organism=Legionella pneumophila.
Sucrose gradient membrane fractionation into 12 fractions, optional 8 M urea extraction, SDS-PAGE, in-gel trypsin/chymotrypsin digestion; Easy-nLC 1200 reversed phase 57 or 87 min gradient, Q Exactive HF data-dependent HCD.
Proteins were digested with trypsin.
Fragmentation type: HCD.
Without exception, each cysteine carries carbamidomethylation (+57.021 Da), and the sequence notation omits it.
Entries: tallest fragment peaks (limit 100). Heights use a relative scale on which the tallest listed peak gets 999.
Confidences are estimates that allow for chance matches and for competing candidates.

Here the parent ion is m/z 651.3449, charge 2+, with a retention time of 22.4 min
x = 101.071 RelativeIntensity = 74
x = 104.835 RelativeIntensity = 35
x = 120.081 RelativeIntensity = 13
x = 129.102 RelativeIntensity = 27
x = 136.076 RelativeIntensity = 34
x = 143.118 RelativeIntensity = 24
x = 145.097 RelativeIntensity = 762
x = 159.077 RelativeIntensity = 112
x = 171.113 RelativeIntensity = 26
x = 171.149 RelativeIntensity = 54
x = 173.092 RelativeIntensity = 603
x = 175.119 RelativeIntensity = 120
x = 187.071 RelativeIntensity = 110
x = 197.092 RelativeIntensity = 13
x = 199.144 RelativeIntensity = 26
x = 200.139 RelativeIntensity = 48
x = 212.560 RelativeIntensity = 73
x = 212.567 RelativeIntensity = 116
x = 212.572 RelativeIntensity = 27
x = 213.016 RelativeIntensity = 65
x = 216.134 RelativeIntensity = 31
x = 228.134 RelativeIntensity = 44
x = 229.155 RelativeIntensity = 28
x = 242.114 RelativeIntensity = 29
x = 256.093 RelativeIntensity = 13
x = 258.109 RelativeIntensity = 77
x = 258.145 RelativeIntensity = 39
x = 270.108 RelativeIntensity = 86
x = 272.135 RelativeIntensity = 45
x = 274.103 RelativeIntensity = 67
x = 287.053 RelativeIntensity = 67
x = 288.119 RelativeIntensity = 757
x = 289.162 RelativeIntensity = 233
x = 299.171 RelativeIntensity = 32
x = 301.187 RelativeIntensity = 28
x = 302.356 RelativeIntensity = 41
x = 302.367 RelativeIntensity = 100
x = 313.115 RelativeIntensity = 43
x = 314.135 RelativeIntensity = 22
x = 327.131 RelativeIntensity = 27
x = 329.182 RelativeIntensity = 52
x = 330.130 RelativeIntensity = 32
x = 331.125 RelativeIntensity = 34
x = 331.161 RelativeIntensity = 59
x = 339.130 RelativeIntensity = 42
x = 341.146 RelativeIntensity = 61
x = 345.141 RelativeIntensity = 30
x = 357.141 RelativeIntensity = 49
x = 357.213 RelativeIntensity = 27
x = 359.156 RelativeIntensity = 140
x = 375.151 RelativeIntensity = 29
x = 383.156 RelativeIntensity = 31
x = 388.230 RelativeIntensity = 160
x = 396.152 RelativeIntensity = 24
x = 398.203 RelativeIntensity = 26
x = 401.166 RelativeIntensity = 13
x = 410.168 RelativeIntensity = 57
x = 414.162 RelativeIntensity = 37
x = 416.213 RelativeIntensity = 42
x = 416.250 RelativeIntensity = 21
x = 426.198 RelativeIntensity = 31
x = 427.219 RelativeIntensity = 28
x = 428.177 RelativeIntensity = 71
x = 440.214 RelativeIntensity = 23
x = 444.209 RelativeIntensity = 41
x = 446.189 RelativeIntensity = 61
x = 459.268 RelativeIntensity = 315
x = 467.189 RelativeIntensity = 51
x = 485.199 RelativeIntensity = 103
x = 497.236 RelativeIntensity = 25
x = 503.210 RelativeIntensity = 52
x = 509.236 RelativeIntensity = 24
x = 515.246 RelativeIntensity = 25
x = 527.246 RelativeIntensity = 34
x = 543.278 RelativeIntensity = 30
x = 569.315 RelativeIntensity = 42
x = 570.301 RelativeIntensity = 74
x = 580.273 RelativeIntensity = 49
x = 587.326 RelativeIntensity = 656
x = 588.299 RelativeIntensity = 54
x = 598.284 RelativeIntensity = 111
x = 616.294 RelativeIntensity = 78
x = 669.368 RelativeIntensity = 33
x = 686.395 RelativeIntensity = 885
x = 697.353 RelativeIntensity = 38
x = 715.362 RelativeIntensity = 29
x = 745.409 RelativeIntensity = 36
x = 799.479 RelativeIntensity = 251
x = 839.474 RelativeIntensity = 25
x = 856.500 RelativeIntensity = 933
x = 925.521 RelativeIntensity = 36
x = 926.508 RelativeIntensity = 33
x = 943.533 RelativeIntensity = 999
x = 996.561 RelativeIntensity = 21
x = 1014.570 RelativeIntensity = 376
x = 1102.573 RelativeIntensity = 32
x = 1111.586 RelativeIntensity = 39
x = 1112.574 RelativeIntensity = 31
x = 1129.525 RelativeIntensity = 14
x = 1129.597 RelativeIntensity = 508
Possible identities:
1. TADASGLVQAVNR (prob. 0.99)
Formula: C53H92N18O20
Calculated monoisotopic mass: 1300.6735 Da
Precursor error: +1.3 ppm
Bonds covered: 11 of 12
Protein: Outer membrane protein assembly factor BamB (bamB, Q5X521)
Location: 76-88
Species: Legionella pneumophila
Neutral mass: 1300.675 Da
Cleavage: one end was not made by the enzyme
Order taken from the database: T1-A2
Ions assigned:
101.071	immonium Q
143.118	GL-CO internal
145.097	a2
159.077	AS internal
171.113	GL internal
173.092	b2
175.119	y1
187.071	AD internal
200.139	VQ-CO internal
228.134	VQ internal
256.093	DAS-H2O internal
258.109	ADA internal
258.145	SGL internal
270.108	b3-H2O
272.135	y2-NH3
274.103	DAS internal
288.119	b3
289.162	y2
299.171	VQA internal
329.182	ASGL internal
331.125	DASG internal
331.161	a4
341.146	b4-H2O
345.141	ADAS internal
357.213	SGLV internal
359.156	b4
388.230	y3
428.177	b5-H2O
446.189	b5
459.268	y4
485.199	b6-H2O
503.210	b6
570.301	y5-NH3
587.326	y5
588.299	a7
598.284	b7-H2O
616.294	b7
669.368	y6-NH3
686.395	y6
697.353	b8-H2O
715.362	b8
799.479	y7
839.474	y8-NH3
856.500	y8
925.521	y9-H2O
926.508	y9-NH3
943.533	y9
996.561	y10-H2O
1014.570	y10
1111.586	y11-H2O
1112.574	y11-NH3
1129.597	y11